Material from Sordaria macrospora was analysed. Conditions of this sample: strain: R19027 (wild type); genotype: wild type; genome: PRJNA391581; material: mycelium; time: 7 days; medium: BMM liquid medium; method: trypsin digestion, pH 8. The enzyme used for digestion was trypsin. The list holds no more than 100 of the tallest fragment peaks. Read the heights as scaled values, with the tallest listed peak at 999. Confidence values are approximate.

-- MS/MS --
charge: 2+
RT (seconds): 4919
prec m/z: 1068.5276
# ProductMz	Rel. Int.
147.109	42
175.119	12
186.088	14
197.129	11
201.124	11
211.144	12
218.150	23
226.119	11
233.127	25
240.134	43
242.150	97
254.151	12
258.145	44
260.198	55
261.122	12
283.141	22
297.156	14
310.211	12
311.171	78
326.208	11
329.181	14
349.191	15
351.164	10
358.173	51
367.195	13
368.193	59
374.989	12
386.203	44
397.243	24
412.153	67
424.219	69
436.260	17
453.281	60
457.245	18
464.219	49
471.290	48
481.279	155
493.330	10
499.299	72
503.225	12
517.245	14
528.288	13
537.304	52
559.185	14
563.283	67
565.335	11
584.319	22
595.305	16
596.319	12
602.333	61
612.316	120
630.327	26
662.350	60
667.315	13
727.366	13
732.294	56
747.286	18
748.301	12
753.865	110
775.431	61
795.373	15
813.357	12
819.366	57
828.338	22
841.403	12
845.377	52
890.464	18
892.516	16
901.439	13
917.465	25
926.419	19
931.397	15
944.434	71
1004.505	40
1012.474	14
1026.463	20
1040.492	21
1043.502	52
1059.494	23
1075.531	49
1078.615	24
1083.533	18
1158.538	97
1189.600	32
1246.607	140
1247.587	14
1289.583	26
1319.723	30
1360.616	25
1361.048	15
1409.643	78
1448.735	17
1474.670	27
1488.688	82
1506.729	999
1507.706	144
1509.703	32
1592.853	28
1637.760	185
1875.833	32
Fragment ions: {"218.150": "y2 +AK", "349.191": "y3 +M", "464.219": "y4 +D", "563.283": "y5 +V", "662.350": "y6 +V", "775.431": "y7 +I", "890.464": "y8 +D", "1004.505": "y9 +N", "1075.531": "y10 +A", "1189.600": "y11 +N", "595.305": "y11++", "1506.729": "y14 +PYG", "753.865": "y14++", "1637.760": "y15 +M", "258.145": "b3 +GSL", "329.181": "b4 +A", "386.203": "b5 +G", "630.327": "b7 +LM", "1246.607": "b13", "1474.670": "b15 +DI", "201.124": "y2-NH3", "1488.688": "y14-H2O", "240.134": "b3-H2O", "311.171": "b4-H2O", "368.193": "b5-H2O", "481.279": "b6-H2O", "612.316": "b7-H2O", "1043.502": "b11-H2O", "602.333": "a7", "186.088": "int(NA)", "233.127": "int(PY-CO)", "242.150": "int(LAG)", "261.122": "int(PY)", "503.225": "int(PYGNA)"}
Candidate peptides:
#1 GSLAGLMPYGNANDIVVDMAK (very strong, 99%)
Error: +0.7 ppm
Cleavages seen: 15 of 20
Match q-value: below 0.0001
Protein: TIM-barrel domain-containing protein (SMACR_01552, A0A8S9A5B7)
Protein's organism: Sordaria macrospora
Precursor neutral mass: 2135.041 Da